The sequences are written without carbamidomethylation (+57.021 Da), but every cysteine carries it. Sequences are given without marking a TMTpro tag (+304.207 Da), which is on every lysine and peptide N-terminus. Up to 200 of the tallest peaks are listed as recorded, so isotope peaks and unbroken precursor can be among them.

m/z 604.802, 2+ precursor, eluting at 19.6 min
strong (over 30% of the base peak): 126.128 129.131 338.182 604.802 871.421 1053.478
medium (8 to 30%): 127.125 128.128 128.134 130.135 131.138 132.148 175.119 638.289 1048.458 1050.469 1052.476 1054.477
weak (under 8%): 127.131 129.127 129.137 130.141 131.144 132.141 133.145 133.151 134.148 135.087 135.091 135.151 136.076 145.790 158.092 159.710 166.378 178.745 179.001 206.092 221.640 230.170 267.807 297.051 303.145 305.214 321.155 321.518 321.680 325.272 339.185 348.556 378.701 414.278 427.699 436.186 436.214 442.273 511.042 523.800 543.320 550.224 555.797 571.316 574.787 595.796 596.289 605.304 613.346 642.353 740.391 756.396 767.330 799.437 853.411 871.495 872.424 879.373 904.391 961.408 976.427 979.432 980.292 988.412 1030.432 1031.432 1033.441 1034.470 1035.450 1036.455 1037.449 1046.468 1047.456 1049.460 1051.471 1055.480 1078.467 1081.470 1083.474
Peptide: HEANDYR [99%]
Mods: only the fixed ones; Calculated mass: 1207.5906 Da; Matched intensity: 73%; Cleavages seen: 6 of 6; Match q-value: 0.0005; Protein: Glial fibrillary acidic protein (GFAP, P14136); Observed mass: 1207.589 Da; Stretches of unproven order: none
Peak identities:
126.13 → reporter
127.13 → reporter
127.13 → reporter
128.13 → reporter
128.13 → reporter
129.13 → reporter
129.13 → reporter
129.14 → reporter
130.14 → reporter
130.14 → reporter
131.14 → reporter
131.14 → reporter
132.14 → reporter
132.15 → reporter
133.15 → reporter
133.15 → reporter
134.15 → reporter
135.15 → reporter
136.08 → immonium Y
158.09 → y1-17
175.12 → y1
305.21 → intact tag
321.16 → y2-17
338.18 → y2
339.19 → y2+i
378.70 → b4^2
414.28 → a1
427.70 → b5-17^2
436.19 → y3-17
436.21 → b5^2
442.27 → b1
543.32 → a2
550.22 → y4-17
571.32 → b2
595.80 → precursor-18^2
596.29 → precursor-17^2
604.80 → precursor^2
605.30 → precursor^2+i
638.29 → y5
642.35 → b3
756.40 → b4
767.33 → y6
853.41 → b5-18
871.42 → b5
872.42 → b5+i

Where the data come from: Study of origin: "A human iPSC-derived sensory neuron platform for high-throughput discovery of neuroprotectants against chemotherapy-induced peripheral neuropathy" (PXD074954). Organism: Homo sapiens. SDS lysis, reduction/alkylation, methanol/chloroform precipitation, Lys-C/trypsin digestion, Fe-NTA phosphopeptide enrichment, TMTpro 18plex labelling, high-pH reversed-phase fractionation into 24 fractions, LC-MS/MS on Orbitrap Ascend. Conditions of this sample: run type: fraction series; extract: Fe-NTA phosphopeptide enrichment; fraction: 19. Proteins were subjected to digestion with trypsin. Acquisition details: instrument Orbitrap Ascend, fragmentation HCD.